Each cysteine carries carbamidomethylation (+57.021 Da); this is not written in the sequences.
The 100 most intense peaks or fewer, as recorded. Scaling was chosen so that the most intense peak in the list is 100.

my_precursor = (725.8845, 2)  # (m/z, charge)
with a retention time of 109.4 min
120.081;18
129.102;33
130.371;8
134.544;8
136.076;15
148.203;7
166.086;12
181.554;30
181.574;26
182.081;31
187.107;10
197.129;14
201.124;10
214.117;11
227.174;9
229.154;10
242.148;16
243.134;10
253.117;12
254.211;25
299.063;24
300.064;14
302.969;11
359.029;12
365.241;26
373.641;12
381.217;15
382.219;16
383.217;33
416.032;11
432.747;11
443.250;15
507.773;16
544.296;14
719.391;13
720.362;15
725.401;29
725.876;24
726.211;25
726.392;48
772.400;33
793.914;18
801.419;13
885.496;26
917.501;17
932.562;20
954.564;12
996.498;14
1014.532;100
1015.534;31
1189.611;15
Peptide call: NVKMALDIEIAAY
Chance of being right: 99%
Other possibilities: -
PTMs: none
Error: +0.5 ppm
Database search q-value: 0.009
Peak annotations: Y immonium 136.076 | y1 182.081 | b2 214.117 | y2 253.117 | b8++ 443.250 | b9++ 507.773 | b5 544.296 | b7 772.400 | b8 885.496 | b9-H2O 996.498 | b9 1014.532 | b9 M+1 1015.534

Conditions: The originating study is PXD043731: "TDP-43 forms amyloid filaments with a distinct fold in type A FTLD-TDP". Biological source: Homo sapiens. Proteolytic enzyme: chymotrypsin. MS2 spectra: HCD, acquired on Orbitrap Eclipse.